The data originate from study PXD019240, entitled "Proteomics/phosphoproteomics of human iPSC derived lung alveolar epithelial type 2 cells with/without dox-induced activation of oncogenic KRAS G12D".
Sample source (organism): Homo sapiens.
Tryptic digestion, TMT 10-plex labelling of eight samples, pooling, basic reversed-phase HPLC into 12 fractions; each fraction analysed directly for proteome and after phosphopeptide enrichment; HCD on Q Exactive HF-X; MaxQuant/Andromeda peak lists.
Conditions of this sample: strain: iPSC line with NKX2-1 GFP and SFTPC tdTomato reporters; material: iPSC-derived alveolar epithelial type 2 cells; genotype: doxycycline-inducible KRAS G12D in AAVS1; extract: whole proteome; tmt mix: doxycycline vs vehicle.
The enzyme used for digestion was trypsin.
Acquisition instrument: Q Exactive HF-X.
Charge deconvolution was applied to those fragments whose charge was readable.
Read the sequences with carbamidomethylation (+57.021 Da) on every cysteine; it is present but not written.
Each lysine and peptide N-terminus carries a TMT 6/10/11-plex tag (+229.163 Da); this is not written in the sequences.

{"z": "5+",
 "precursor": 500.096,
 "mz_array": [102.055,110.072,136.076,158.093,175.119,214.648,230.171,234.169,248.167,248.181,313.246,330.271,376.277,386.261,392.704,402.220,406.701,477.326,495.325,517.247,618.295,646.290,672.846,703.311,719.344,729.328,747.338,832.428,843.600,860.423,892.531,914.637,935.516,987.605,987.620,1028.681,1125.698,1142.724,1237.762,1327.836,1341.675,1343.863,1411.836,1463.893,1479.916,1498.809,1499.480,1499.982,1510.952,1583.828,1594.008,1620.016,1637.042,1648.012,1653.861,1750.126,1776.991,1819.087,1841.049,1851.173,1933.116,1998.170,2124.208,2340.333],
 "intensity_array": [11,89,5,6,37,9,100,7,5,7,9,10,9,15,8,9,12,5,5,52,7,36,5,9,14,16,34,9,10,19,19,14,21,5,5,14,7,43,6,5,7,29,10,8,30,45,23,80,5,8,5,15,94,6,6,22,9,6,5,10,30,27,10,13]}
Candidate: GDDETLHKNNALKVVR (secure, 99%)
Calculated monoisotopic mass: 2495.4429 Da
Intensity explained: 64%
Backbone bonds with an ion: 12 of 15
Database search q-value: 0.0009
Protein match: Myosin-10 (MYH10, P35580)
Neutral mass: 2495.444 Da
Order not fixed by the main ion series: G1-D2, L12-K13
Fragment matches: 102.055 = immonium E | 110.072 = immonium H | 158.093 = y1-NH3 | 175.119 = y1 | 230.171 = tag ion | 402.220 = b2 | 495.325 = internal HK | 517.247 = b3 | 618.295 = a4 | 646.290 = b4 | 719.344 = a5 | 729.328 = b5-H2O | 747.338 = b5 | 832.428 = a6 | 843.600 = y5 | 860.423 = b6 | 914.637 = y6 | 1028.681 = y7 | 1125.698 = y8-NH3 | 1142.724 = y8 | 1499.982 = y9 | 1620.016 = y10-NH3 | 1637.042 = y10 | 1653.861 = b11 | 1750.126 = y11 | 1851.173 = y12 | 2124.208 = b13